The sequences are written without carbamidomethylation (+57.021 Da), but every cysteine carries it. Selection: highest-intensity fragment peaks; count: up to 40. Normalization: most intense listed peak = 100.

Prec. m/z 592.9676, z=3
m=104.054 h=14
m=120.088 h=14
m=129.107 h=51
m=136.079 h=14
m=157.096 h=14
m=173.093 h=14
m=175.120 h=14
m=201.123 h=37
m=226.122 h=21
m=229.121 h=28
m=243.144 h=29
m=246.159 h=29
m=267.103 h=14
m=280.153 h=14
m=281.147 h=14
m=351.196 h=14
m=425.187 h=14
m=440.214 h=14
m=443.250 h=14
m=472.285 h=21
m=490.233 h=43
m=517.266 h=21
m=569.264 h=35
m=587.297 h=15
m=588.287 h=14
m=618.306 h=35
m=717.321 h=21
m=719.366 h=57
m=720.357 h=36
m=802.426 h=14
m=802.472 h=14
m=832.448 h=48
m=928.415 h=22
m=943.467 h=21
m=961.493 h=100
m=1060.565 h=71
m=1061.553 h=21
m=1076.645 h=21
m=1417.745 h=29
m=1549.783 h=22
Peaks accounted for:
961.493  y8
1060.565  y9
719.366  y6
832.448  y7
490.233  y4
201.123  a2
243.144  internal NK
246.159  y2
1417.745  y12
229.121  b2
928.415  b8-NH3
717.321  b6
943.467  y8-H2O
587.297  precursor-NH3³⁺
104.054  imm M
175.120  y1
443.250  internal VEIT
Match: EVMDNKVEITKDEAR
Assignment confidence: 0.99
Precursor error: +4.8 ppm

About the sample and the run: The sample was obtained from Cyprinus carpio. The study examines how common carp skin mucus proteins change after exposure to the ciliate parasite Ichthyophthirius multifiliis. Fish were exposed by cohabitation with naturally infected gourami, and their skin mucus was sampled at 1 and 9 days post-exposure, alongside non-exposed controls (3 fish per group). Sample details: material: skin mucus; treatment: non-exposed control; group: non-exposed control. The proteins had been digested by trypsin. Run on TripleTOF 5600.